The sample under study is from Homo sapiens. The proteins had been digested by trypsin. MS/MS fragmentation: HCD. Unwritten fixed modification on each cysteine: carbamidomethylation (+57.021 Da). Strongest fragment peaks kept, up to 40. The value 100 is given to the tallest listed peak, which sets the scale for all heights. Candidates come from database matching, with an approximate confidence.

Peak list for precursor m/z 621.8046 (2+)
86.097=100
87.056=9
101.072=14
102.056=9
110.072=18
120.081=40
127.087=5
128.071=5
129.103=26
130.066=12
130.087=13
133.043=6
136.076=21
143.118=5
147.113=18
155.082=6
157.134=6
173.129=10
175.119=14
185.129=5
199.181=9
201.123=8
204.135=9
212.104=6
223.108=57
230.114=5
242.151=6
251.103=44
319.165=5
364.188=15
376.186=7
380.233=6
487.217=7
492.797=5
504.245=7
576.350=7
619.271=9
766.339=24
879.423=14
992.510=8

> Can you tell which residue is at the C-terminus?
Residue: lysine (K).

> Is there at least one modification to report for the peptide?
None.

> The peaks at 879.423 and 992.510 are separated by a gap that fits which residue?
Measured gap 113.087 versus residue mass 113.084: a match to leucine or isoleucine (L/I).

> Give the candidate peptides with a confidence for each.
#1 SYLLFDQNDK (confident)

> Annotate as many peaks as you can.
86.097  imm L/I
87.056  imm N
101.072  imm Q
120.081  imm F
129.103  y1-H2O
130.087  y1-NH3
136.076  imm Y
147.113  y1
223.108  a2
251.103  b2
364.188  b3
376.186  y3
487.217  y4-NH3
504.245  y4
619.271  y5
766.339  y6
879.423  y7
992.510  y8

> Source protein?
Cartilage-associated protein (CRTAP, O75718), residues 320 to 329.

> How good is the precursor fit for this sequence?
The theoretical m/z is 621.8037, which gives an error of +1.5 ppm.

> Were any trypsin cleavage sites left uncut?
Missed sites: 0.